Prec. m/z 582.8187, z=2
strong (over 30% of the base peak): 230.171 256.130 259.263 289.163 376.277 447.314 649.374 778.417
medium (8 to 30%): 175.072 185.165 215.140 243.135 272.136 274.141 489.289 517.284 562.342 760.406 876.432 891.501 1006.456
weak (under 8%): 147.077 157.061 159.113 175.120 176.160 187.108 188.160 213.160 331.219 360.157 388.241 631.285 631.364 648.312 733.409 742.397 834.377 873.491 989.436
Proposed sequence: SSVLESDAK(tmt) (0.99)
PTMs: a TMT 6/10/11-plex tag on K9
Elemental formula: C46[13C]4H86N11[15N]O19
Theoretical neutral mass: 1163.6237 Da
Error: -0.7 ppm
Share of listed intensity explained: 68%
Cleavages seen: 7 of 8
Protein's organism: Bacillus subtilis
Measured neutral mass: 1163.623 Da
Order not fixed by the main ion series: none
Ions assigned: 447.314 = y2 | 649.374 = y4 | 256.130 = b3-H2O | 778.417 = y5 | 376.277 = y1 | 230.171 = whole tag | 891.501 = y6 | 562.342 = y3 | 760.406 = y5-H2O | 274.141 = b3 | 215.140 = internal LE-CO | 243.135 = internal LE | 175.072 = b2 | 185.165 = internal VL-CO | 213.160 = internal VL | 157.061 = b2-H2O | 147.077 = a2 | 631.364 = y4-H2O | 159.113 = internal SV-CO | 873.491 = y6-H2O | 187.108 = internal SV

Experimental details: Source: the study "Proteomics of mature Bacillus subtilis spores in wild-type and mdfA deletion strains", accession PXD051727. Species: Bacillus subtilis PY79. The digest was prepared with trypsin. Acquisition was done on Orbitrap Fusion.